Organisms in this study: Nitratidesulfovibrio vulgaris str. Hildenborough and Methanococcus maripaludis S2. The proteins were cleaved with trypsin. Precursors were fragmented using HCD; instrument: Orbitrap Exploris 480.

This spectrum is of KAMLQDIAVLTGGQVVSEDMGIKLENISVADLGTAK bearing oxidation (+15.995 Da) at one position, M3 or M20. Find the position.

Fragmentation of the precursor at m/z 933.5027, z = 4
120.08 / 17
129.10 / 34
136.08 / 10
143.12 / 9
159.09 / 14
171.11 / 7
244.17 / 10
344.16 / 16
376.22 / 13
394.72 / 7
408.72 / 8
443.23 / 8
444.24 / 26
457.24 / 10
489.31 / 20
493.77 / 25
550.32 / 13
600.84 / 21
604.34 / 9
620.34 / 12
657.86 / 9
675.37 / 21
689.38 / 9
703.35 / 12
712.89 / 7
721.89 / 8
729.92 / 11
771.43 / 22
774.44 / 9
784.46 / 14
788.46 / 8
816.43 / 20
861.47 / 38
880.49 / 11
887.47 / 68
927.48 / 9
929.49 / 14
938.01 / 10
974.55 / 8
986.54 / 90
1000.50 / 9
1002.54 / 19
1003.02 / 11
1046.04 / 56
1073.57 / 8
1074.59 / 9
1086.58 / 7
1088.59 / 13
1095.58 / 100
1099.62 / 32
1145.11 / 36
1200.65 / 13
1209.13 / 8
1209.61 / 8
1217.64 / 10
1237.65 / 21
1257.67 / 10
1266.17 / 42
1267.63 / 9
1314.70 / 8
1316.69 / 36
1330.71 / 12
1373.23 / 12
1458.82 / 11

The site is M3, and the peptide is written KAM[Oxidation]LQDIAVLTGGQVVSEDMGIKLENISVADLGTAK. The fragment evidence, b8 at 887.47, b9 at 986.54 and y21++ at 1095.58, agrees with M3 but not with M20.

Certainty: 0.99
Fragment matches: 129.10 (y1-H2O) | 143.12 (internal AV-CO) | 171.11 (internal AV) | 344.16 (internal TGGQ) | 376.22 (y4) | 408.72 (b7++) | 443.23 (b4-NH3) | 444.24 (b8++) | 489.31 (y5) | 493.77 (b9++) | 550.32 (b10++) | 600.84 (b11++) | 604.34 (y6) | 620.34 (b12-H2O++) | 657.86 (b13++) | 675.37 (y7) | 703.35 (b6) | 712.89 (b14-H2O++) | 721.89 (b14++) | 729.92 (y14++) | 771.43 (b15++) | 774.44 (y8) | 816.43 (b7) | 861.47 (y9) | 880.49 (y17++) | 887.47 (b8) | 929.49 (y18-NH3++) | 938.01 (y18++) | 974.55 (y10) | 986.54 (b9) | 1002.54 (y19++) | 1046.04 (y20++) | 1086.58 (y21-H2O++) | 1088.59 (y11) | 1095.58 (y21++) | 1099.62 (b10) | 1145.11 (y22++) | 1209.13 (y23++) | 1217.64 (y12) | 1237.65 (y24++) | 1266.17 (y25++) | 1314.70 (b13) | 1316.69 (y26++) | 1330.71 (y13) | 1373.23 (y27++) | 1458.82 (y14)